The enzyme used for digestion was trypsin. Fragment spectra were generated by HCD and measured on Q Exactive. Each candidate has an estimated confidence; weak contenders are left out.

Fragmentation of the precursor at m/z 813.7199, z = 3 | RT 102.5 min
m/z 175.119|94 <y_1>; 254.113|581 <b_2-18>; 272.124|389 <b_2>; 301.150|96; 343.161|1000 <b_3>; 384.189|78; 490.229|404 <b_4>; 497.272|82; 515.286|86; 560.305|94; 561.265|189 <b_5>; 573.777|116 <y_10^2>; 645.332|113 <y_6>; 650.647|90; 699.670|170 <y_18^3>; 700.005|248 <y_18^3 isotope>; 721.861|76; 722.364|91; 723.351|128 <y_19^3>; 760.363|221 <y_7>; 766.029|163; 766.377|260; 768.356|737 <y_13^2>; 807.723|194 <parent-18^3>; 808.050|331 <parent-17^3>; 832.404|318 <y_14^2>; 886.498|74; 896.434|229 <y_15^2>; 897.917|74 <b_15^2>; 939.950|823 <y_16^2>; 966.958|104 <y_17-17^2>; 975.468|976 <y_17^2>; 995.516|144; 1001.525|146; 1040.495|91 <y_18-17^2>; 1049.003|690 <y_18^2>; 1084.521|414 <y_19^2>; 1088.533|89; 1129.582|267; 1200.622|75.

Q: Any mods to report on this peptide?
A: Yes: acetylation on the N-terminus.

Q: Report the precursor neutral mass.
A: 2438.138 Da [(m/z − 1.00728) × 3].

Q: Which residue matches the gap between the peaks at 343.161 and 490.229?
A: Gap: 147.068 | Match: phenylalanine (F) | Residue mass: 147.068

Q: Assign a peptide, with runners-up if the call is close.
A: [+42.0106]-TQAFASQKPYETERDTASPNR
Confidence: 0.99